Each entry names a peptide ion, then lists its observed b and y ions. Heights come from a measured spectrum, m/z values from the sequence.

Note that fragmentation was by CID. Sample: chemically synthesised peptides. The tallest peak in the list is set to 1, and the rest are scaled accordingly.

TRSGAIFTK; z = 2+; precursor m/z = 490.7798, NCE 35
147.113, 0.130 <y_1> / 248.160, 0.352 <y_2> / 258.156, 0.074 <b_2> / 345.188, 0.037 <b_3> /
367.203, 0.019 <b_7++> / 395.229, 0.352 <y_3> / 402.210, 0.019 <b_4> / 417.727, 0.148 <b_8++> /
440.256, 0.056 <y_8++> / 473.247, 0.407 <b_5> / 508.313, 0.056 <y_4> / 586.331, 0.648 <b_6> /
636.372, 0.037 <y_6> / 723.404, 0.167 <y_7> / 733.399, 1.000 <b_7> / 834.447, 0.574 <b_8>

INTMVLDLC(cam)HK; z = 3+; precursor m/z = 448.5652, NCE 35
228.134, 0.178 <b_2> / 279.147, 0.144 <y_4++> / 329.182, 0.033 <b_3> / 393.202, 0.067 <y_6++> /
442.737, 0.711 <y_7++> / 444.202, 0.022 <y_3> / 508.257, 0.122 <y_8++> / 557.286, 0.044 <y_4> /
558.781, 1.000 <y_9++> / 559.291, 0.855 <b_5> / 599.291, 0.033 <b_10++> / 615.802, 0.755 <y_10++> /
672.375, 0.078 <b_6> / 785.397, 0.044 <y_6> / 787.402, 0.022 <b_7> / 884.466, 0.022 <y_7>

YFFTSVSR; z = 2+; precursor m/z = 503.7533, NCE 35
175.119, 0.050 <y_1> / 262.151, 0.040 <y_2> / 311.139, 0.470 <b_2> / 348.687, 0.010 <y_6++> /
361.219, 0.060 <y_3> / 448.251, 0.140 <y_4> / 458.207, 0.100 <b_3> / 549.299, 0.250 <y_5> /
559.255, 0.050 <b_4> / 646.287, 0.020 <b_5> / 696.367, 1.000 <y_6> / 745.356, 0.030 <b_6> /
832.388, 0.020 <b_7> / 843.436, 0.040 <y_7>

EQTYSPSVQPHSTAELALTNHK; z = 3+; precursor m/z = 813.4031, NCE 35
342.195, 0.010 <y_6++> / 499.262, 0.020 <y_4> / 592.817, 0.020 <y_11++> / 609.251, 0.020 <b_5> /
612.346, 0.020 <y_5> / 683.383, 0.010 <y_6> / 709.873, 0.110 <y_13++> / 721.831, 0.030 <b_13++> /
757.350, 0.010 <b_14++> / 773.902, 0.150 <y_14++> / 796.468, 0.090 <y_7> / 823.436, 0.020 <y_15++> /
866.952, 0.030 <y_16++> / 915.479, 1.000 <y_17++> / 958.995, 0.540 <y_18++> / 1040.526, 0.160 <y_19++> /
1091.050, 0.190 <y_20++>

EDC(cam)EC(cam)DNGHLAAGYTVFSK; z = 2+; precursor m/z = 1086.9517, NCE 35
381.213, 0.242 <y_3> / 472.248, 0.032 <y_9++> / 480.282, 0.081 <y_4> / 528.790, 0.048 <y_10++> /
534.150, 0.065 <b_4> / 581.329, 0.242 <y_5> / 651.230, 0.032 <b_11++> / 682.852, 0.113 <y_13++> /
686.748, 0.032 <b_12++> / 694.181, 0.065 <b_5> / 740.365, 0.032 <y_14++> / 744.393, 0.145 <y_6> /
796.791, 0.048 <b_14++> / 801.414, 0.758 <y_7> / 809.208, 0.145 <b_6> / 820.380, 0.258 <y_15++> /
847.315, 0.032 <b_15++> / 872.451, 0.709 <y_8> / 884.902, 0.097 <y_16++> / 896.849, 0.032 <b_16++> /
923.251, 0.032 <b_7> / 943.488, 1.000 <y_9> / 964.917, 0.968 <y_17++> / 970.383, 0.065 <b_17++> /
980.272, 0.097 <b_8> / 1013.899, 0.194 <b_18++> / 1022.430, 0.774 <y_18++> / 1056.572, 0.758 <y_10> /
1117.331, 0.387 <b_9> / 1193.631, 0.274 <y_11> / 1230.415, 0.468 <b_10> / 1250.653, 0.387 <y_12> /
1301.452, 0.532 <b_11> / 1364.696, 0.693 <y_13> / 1372.489, 0.484 <b_12> / 1429.511, 0.113 <b_13> /
1479.723, 0.177 <y_14> / 1592.574, 0.274 <b_14> / 1639.753, 0.097 <y_15> / 1693.622, 0.065 <b_15> /
1768.796, 0.032 <y_16> / 1792.690, 0.226 <b_16> / 1939.759, 0.097 <b_17>

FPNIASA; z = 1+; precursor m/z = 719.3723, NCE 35
245.128, 0.080 <b_2> / 359.171, 0.220 <b_3> / 361.208, 0.010 <y_4> / 472.255, 0.730 <b_4> /
475.251, 0.070 <y_5> / 543.293, 1.000 <b_5> / 572.304, 0.130 <y_6> / 630.325, 0.410 <b_6>

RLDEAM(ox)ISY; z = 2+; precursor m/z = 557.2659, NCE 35
182.081, 0.200 <y_1> / 269.113, 0.450 <y_2> / 270.192, 0.050 <b_2> / 293.153, 0.030 <b_5++> /
366.671, 0.050 <b_6++> / 382.197, 0.110 <y_3> / 385.219, 0.020 <b_3> / 423.213, 0.190 <b_7++> /
466.729, 1.000 <b_8++> / 514.262, 0.040 <b_4> / 529.233, 0.440 <y_4> / 585.299, 0.050 <b_5> /
600.270, 0.020 <y_5> / 732.334, 0.290 <b_6> / 844.339, 0.020 <y_7> / 845.419, 0.760 <b_7> /
932.451, 0.520 <b_8>

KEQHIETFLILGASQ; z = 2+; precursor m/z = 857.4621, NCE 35
305.146, 0.020 <y_3> / 362.167, 0.100 <y_4> / 386.203, 0.010 <b_3> / 475.251, 0.340 <y_5> /
523.262, 0.050 <b_4> / 563.798, 0.080 <b_9++> / 588.335, 0.170 <y_6> / 620.340, 0.180 <b_10++> /
636.346, 0.200 <b_5> / 676.882, 0.250 <b_11++> / 701.419, 0.130 <y_7> / 705.393, 0.310 <b_12++> /
728.893, 0.050 <y_13++> / 740.912, 0.970 <b_13++> / 765.389, 0.110 <b_6> / 784.428, 1.000 <b_14++> /
793.415, 0.050 <y_14++> / 848.488, 0.390 <y_8> / 866.437, 0.080 <b_7> / 949.535, 0.040 <y_9> /
1013.505, 0.170 <b_8> / 1078.578, 0.070 <y_10> / 1126.589, 0.260 <b_9> / 1191.662, 0.020 <y_11> /
1239.673, 0.650 <b_10> / 1328.721, 0.030 <y_12> / 1352.757, 0.450 <b_11> / 1409.779, 0.070 <b_12> /
1456.779, 0.010 <y_13> / 1480.816, 0.110 <b_13> / 1567.848, 0.030 <b_14>

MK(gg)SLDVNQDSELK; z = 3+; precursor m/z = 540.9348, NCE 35
187.596, 0.020 <b_2++> / 260.197, 0.160 <y_2> / 287.655, 0.020 <b_4++> / 345.168, 0.150 <b_5++> /
360.182, 0.100 <y_6++> / 374.186, 0.090 <b_2> / 389.239, 0.050 <y_3> / 394.702, 0.310 <b_6++> /
417.204, 0.640 <y_7++> / 451.724, 0.440 <b_7++> / 461.218, 0.050 <b_3> / 466.738, 0.220 <y_8++> /
476.271, 0.230 <y_4> / 515.753, 0.540 <b_8++> / 524.251, 0.100 <y_9++> / 573.266, 0.410 <b_9++> /
574.302, 0.170 <b_4> / 580.793, 0.010 <y_10++> / 591.298, 0.580 <y_5> / 616.782, 0.100 <b_10++> /
624.309, 0.080 <y_11++> / 681.304, 0.090 <b_11++> / 689.329, 1.000 <b_5> / 719.357, 0.420 <y_6> /
737.846, 0.140 <b_12++> / 745.378, 0.570 <y_12++> / 788.397, 0.410 <b_6> / 833.400, 0.250 <y_7> /
902.440, 0.070 <b_7> / 1030.499, 0.020 <b_8>

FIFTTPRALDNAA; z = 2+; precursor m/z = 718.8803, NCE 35
261.160, 0.120 <b_2> / 275.135, 0.010 <y_3> / 390.162, 0.040 <y_4> / 408.228, 0.080 <b_3> /
414.222, 0.010 <y_8++> / 464.746, 0.020 <y_9++> / 503.246, 0.020 <y_5> / 509.276, 0.070 <b_4> /
515.270, 0.010 <y_10++> / 574.283, 0.180 <y_6> / 581.816, 0.060 <b_10++> / 588.804, 0.400 <y_11++> /
610.324, 0.180 <b_5> / 638.838, 0.190 <b_11++> / 645.346, 0.040 <y_12++> / 674.356, 0.650 <b_12++> /
730.384, 0.020 <y_7> / 827.437, 1.000 <y_8> / 863.477, 0.050 <b_7> / 928.485, 0.290 <y_9> /
934.515, 0.050 <b_8> / 1029.532, 0.280 <y_10> / 1047.599, 0.150 <b_9> / 1162.625, 0.060 <b_10> /
1176.601, 0.410 <y_11> / 1276.668, 0.010 <b_11>

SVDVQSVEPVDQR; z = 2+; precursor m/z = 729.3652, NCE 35
302.135, 0.110 <b_3> / 303.178, 0.160 <y_2> / 401.203, 0.130 <b_4> / 418.204, 0.090 <y_3> /
517.273, 0.020 <y_4> / 529.262, 0.150 <b_5> / 578.801, 0.040 <y_10++> / 614.326, 1.000 <y_5> /
616.294, 0.090 <b_6> / 636.315, 0.080 <y_11++> / 685.849, 0.020 <y_12++> / 715.362, 0.170 <b_7> /
743.368, 0.960 <y_6> / 842.437, 0.210 <y_7> / 844.405, 0.220 <b_8> / 929.469, 0.490 <y_8> /
1040.526, 0.160 <b_10> / 1057.527, 0.280 <y_9> / 1155.553, 0.070 <b_11> / 1156.596, 0.060 <y_10> /
1271.623, 0.020 <y_11> / 1283.611, 0.020 <b_12>

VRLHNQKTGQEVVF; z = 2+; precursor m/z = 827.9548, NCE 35
506.320, 0.120 <b_4> / 581.826, 0.020 <b_10++> / 620.363, 0.040 <b_5> / 621.324, 0.040 <y_5> /
643.828, 0.020 <y_11++> / 646.347, 0.150 <b_11++> / 678.346, 0.020 <y_6> / 695.881, 0.710 <b_12++> /
745.415, 1.000 <b_13++> / 748.421, 0.140 <b_6> / 778.421, 0.020 <y_13++> / 779.393, 0.050 <y_7> /
876.516, 0.100 <b_7> / 977.564, 0.030 <b_8> / 1149.590, 0.010 <y_10> / 1162.644, 0.020 <b_10>

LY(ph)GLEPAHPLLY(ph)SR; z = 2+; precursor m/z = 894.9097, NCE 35
357.121, 0.050 <b_2> / 414.142, 0.100 <b_3> / 483.234, 0.020 <y_7++> / 505.181, 0.130 <y_3> /
518.752, 0.010 <y_8++> / 527.227, 0.090 <b_4> / 567.279, 0.090 <y_9++> / 618.265, 0.110 <y_4> /
631.800, 0.020 <y_10++> / 642.823, 0.040 <b_11++> / 656.269, 0.220 <b_5> / 688.342, 0.070 <y_11++> /
716.853, 0.270 <y_12++> / 731.349, 0.070 <y_5> / 753.322, 0.030 <b_6> / 764.338, 0.060 <b_12++> /
807.854, 0.070 <b_13++> / 824.359, 0.130 <b_7> / 828.402, 0.710 <y_6> / 838.368, 0.100 <y_13++> /
961.418, 0.370 <b_8> / 965.460, 0.140 <y_7> / 1036.498, 0.070 <y_8> / 1058.471, 0.090 <b_9> /
1133.550, 1.000 <y_9> / 1171.555, 0.090 <b_10> / 1262.593, 0.030 <y_10> / 1284.639, 0.100 <b_11> /
1432.698, 0.010 <y_12> / 1527.668, 0.050 <b_12> / 1614.700, 0.020 <b_13>

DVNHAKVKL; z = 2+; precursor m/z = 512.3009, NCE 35
233.606, 0.045 <b_4++> / 260.197, 0.091 <y_2> / 359.265, 0.045 <y_3> / 405.253, 0.273 <y_7++> /
446.754, 1.000 <b_8++> / 454.787, 0.227 <y_8++> / 466.204, 0.136 <b_4> / 487.360, 0.091 <y_4> /
537.242, 0.091 <b_5> / 558.397, 0.091 <y_5> / 665.337, 0.091 <b_6> / 695.456, 0.091 <y_6> /
764.405, 0.136 <b_7> / 809.499, 0.045 <y_7>